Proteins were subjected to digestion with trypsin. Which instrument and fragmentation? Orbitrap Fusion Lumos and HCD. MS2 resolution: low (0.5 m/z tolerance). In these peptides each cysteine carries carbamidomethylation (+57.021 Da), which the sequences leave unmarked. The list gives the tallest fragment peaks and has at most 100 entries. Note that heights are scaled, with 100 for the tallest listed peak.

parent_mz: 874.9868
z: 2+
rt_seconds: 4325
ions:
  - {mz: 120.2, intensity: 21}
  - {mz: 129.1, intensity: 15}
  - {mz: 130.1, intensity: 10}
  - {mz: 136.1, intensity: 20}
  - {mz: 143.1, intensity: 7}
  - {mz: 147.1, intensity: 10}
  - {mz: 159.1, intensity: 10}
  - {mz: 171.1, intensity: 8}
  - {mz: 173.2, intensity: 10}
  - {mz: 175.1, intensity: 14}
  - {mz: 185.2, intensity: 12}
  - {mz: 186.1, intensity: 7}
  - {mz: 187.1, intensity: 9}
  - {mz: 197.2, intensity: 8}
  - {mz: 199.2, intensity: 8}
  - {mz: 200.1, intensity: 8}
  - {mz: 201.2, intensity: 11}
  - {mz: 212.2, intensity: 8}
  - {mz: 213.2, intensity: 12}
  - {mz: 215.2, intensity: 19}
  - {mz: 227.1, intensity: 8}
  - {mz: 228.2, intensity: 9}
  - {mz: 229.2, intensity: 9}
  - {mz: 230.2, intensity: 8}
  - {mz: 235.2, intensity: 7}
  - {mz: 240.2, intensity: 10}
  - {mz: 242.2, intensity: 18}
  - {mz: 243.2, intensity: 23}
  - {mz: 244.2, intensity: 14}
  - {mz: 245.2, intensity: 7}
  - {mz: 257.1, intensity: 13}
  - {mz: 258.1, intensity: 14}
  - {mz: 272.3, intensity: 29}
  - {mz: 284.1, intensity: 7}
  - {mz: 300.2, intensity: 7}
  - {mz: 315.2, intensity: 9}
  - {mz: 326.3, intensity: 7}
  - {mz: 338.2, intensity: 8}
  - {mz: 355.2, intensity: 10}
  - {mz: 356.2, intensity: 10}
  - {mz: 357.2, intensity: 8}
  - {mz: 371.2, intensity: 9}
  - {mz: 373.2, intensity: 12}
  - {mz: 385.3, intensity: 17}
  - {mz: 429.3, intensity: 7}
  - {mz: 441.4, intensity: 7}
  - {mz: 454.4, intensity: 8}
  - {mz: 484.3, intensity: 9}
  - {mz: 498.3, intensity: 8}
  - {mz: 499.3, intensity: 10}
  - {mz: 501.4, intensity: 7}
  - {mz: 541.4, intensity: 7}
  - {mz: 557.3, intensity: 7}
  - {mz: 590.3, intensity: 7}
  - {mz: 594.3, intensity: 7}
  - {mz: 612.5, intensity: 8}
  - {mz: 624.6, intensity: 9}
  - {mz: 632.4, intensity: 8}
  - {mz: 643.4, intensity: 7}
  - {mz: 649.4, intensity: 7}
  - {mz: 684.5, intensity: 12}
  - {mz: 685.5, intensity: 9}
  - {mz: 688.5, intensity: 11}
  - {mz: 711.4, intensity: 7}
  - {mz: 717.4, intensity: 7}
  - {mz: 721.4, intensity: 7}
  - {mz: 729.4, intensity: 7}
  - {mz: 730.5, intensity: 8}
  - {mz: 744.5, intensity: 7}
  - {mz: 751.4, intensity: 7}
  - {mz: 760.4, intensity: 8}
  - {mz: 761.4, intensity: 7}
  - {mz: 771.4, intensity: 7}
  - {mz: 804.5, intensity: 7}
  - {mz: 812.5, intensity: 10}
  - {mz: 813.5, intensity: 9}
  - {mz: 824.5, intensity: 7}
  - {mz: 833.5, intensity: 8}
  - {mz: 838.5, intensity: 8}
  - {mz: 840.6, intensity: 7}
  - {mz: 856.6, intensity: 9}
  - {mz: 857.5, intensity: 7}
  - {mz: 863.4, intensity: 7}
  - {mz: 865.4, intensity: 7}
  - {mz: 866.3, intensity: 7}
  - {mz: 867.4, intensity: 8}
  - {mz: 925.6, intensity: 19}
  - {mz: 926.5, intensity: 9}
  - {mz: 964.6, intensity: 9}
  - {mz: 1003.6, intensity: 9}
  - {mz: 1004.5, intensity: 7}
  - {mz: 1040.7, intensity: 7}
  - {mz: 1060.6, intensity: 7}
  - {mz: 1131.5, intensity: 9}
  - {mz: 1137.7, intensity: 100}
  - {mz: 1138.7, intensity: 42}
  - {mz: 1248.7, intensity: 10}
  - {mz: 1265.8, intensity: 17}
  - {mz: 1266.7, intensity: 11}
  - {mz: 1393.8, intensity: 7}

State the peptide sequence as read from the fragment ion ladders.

Neutral precursor mass: 1747.959 Da, from m/z 874.9868 at charge 2+.

y ions in order from the C-terminus, measured from water plus a proton (19.018):
y1 175.1: +156.1 = R
y2 272.3: +97.2 = P
y3 385.3: +113.0 = L/I
y4 498.3: +113.0 = L/I
y5 684.5: +186.2 = W
y6 812.5: +128.0 = K/Q
y7 925.6: +113.1 = L/I
y8 1040.7: +115.1 = D
y9 1137.7: +97.0 = P
y10 1265.8: +128.1 = K/Q
y11 1393.8: +128.0 = K/Q
From: last y ion; to: whole peptide (MH+); difference: 355.2 = a gap of unknown composition

b ions: N-terminus first, starting mass one proton (1.007):
b2 243.2: +242.2 = possibly E + L/I, or K/Q + N (order not shown)
b3 356.2: +113.0 = L/I
b4 484.3: +128.1 = K/Q
b5 612.5: +128.2 = K/Q
b7 824.5: +212.0 = possibly D + P, or L/I + V (order not shown)

From these steps alone: [242.2]L(K/Q)(K/Q)PDL(K/Q)WLLPR. Mass does not tell L from I, so L stands for either.

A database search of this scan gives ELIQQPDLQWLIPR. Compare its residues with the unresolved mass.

- EL: calculated 242.127, observed 242.2
The peptide's calculated mass is 1747.962 Da.

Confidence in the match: firm, 99%
Identified fragments: {"W immonium": 159.1, "y(1)+": 175.1, "a(2)+": 215.2, "b(2)+": 243.2, "y(2)+": 272.3, "b(3)-H2O+": 338.2, "b(3)+": 356.2, "y(3)+": 385.3, "b(4)+": 484.3, "y(4)+": 498.3, "b(5)-H2O+": 594.3, "b(5)+": 612.5, "y(5)+": 684.5, "y(6)+": 812.5, "b(7)+": 824.5, "y(7)+": 925.6, "y(7)+ isotope": 926.5, "y(8)+": 1040.7, "y(9)+": 1137.7, "y(9)+ isotope": 1138.7, "y(10)+": 1265.8, "y(10)+ isotope": 1266.7, "y(11)+": 1393.8}